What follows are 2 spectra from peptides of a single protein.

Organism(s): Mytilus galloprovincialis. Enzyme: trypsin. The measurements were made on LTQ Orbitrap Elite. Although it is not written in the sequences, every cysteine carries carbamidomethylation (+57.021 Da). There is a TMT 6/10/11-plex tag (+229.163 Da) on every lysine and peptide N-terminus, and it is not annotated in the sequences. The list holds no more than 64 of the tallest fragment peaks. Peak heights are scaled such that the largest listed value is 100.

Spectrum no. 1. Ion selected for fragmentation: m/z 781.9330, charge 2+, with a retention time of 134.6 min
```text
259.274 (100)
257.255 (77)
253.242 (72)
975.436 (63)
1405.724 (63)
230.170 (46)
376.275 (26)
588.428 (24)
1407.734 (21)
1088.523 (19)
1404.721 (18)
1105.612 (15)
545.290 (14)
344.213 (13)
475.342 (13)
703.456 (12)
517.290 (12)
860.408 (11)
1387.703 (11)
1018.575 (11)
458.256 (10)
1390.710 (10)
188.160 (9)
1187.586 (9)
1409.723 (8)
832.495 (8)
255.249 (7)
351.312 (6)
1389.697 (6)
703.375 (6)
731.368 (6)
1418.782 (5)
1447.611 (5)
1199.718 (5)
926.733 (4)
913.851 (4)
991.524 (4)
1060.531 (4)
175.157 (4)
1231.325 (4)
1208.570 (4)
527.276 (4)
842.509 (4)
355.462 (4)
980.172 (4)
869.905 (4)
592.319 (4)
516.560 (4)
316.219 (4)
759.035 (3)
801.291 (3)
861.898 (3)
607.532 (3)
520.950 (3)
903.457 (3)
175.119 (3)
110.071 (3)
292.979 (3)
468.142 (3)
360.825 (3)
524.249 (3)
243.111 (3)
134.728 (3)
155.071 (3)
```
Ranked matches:
1. NNSWEDLVK | 0.99
Peak assignments: 376.275 (y(1)) | 475.342 (y(2)) | 588.428 (y(3)) | 703.456 (y(4)) | 832.495 (y(5)) | 1018.575 (y(6)) | 1105.612 (y(7)) | 344.213 (b(1)) | 458.256 (b(2)) | 545.290 (b(3)) | 731.368 (b(4)) | 860.408 (b(5)) | 975.436 (b(6)) | 1088.523 (b(7)) | 1187.586 (b(8)) | 527.276 (b(3)-H2O) | 316.219 (a(1)) | 517.290 (a(3)) | 703.375 (a(4)) | 1060.531 (a(7)) | 230.170 (whole tag)

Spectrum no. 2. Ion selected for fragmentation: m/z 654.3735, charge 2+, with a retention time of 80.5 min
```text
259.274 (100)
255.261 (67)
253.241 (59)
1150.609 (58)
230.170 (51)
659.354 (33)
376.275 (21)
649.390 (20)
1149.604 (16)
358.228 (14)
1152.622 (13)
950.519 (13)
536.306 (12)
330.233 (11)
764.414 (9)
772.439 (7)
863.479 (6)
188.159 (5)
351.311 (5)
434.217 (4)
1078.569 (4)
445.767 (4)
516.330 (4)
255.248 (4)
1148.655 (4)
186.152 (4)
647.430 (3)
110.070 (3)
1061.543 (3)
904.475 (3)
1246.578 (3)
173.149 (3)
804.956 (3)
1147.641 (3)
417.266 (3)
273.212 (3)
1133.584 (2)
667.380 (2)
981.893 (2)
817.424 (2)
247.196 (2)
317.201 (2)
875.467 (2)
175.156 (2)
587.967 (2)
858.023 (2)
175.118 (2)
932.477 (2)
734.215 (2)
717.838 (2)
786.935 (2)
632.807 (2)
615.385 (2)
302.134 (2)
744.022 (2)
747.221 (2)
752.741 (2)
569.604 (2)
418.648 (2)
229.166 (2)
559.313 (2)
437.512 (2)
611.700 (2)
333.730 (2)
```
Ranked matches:
1. QSVDLCK | 0.99
Peak assignments: 376.275 (y(1)) | 536.306 (y(2)) | 649.390 (y(3)) | 764.414 (y(4)) | 863.479 (y(5)) | 950.519 (y(6)) | 358.228 (b(1)) | 659.354 (b(4)) | 772.439 (b(5)) | 932.477 (b(6)) | 330.233 (a(1)) | 417.266 (a(2)) | 516.330 (a(3)) | 904.475 (a(6)) | 302.134 (int(SVD)) | 230.170 (whole tag)

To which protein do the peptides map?
Clathrin heavy chain (MGAL_10B026917, A0A8B6GYC9).